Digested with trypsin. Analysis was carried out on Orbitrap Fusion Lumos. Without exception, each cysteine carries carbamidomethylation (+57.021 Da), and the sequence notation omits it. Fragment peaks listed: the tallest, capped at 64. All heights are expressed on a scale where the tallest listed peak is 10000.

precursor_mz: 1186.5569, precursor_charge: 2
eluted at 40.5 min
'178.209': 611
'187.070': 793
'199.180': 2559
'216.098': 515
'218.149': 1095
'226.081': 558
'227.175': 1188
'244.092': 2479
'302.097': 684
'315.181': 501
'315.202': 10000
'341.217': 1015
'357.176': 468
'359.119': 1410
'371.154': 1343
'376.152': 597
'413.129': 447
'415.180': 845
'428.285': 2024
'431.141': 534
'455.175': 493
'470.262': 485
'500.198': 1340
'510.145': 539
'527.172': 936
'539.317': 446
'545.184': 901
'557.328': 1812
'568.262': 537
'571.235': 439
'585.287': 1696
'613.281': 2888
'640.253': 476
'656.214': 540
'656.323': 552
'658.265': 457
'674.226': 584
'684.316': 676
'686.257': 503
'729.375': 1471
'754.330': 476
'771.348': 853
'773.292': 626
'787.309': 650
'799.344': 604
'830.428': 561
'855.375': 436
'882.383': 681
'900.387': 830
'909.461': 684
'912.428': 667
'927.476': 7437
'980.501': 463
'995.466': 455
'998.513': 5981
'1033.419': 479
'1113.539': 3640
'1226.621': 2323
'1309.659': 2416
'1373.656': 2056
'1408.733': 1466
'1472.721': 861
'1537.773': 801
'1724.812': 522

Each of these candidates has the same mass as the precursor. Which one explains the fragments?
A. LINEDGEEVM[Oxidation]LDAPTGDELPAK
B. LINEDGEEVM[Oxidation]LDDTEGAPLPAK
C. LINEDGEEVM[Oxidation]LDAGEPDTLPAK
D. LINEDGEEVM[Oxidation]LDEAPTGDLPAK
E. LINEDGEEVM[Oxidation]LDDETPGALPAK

Answer A: LINEDGEEVM[Oxidation]LDAPTGDELPAK.

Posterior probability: 99%
Peak annotations: internal GE 187.070; a2 199.180; internal NE-CO 216.098; y2 218.149; internal NE-H2O 226.081; b2 227.175; internal NE 244.092; internal EDG 302.097; y3 315.202; b3 341.217; internal INE 357.176; internal NED 359.119; internal PTGD 371.154; internal EVM[Oxidation] 376.152; internal GEEV 415.180; y4 428.285; internal EDGE 431.141; b4 470.262; internal PTGDE 500.198; y5-H2O 539.317; y5 557.328; b5-NH3 568.262; b5 585.287; internal PTGDEL 613.281; y7 729.375; b7-NH3 754.330; b7 771.348; y8 830.428; b8-H2O 882.383; b8 900.387; y9-H2O 909.461; y9 927.476; y10-H2O 980.501; y10 998.513; y11 1113.539; y12 1226.621; y13-CH4SO 1309.659; y13 1373.656; y14-CH4SO 1408.733; y14 1472.721; y15-CH4SO 1537.773